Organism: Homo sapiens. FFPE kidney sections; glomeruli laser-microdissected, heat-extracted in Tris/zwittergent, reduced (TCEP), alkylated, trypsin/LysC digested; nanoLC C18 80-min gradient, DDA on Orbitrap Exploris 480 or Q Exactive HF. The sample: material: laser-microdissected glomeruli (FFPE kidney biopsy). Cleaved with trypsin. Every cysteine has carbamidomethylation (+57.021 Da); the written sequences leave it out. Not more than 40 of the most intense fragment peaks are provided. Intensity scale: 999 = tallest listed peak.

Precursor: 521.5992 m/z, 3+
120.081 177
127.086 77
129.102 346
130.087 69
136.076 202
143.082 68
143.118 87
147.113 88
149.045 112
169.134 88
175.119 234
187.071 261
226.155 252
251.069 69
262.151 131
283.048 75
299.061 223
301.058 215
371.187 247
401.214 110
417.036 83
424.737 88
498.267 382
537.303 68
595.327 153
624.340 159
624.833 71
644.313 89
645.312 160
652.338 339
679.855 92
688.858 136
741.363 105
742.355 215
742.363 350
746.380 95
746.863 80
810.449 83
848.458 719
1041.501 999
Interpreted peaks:
- 175.119: y1 +R
- 401.214: y3 +PE
- 498.267: y4 +P
- 595.327: y5 +P
- 652.338: y6 +G
- 848.458: y8 +PV
- 424.737: y8²⁺
- 537.303: y10²⁺ +PK
- 624.340: y12²⁺ +SS
- 688.858: y13²⁺ +E
- 746.380: y14²⁺ +N(deam)
- 187.071: b2 +AN(deam)
- 679.855: y13-H2O²⁺
Shortlist:
1) AN(deam)ESSPKPVGPPPER (99%)
Calculated monoisotopic mass: 1561.7736 Da; Error: +1.4 ppm; Intensity explained: 37%; Bond coverage: 10 of 14; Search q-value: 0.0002; From protein: Allograft inflammatory factor 1-like (AIF1L, Q9BQI0); Location: 130-144; Organism: Homo sapiens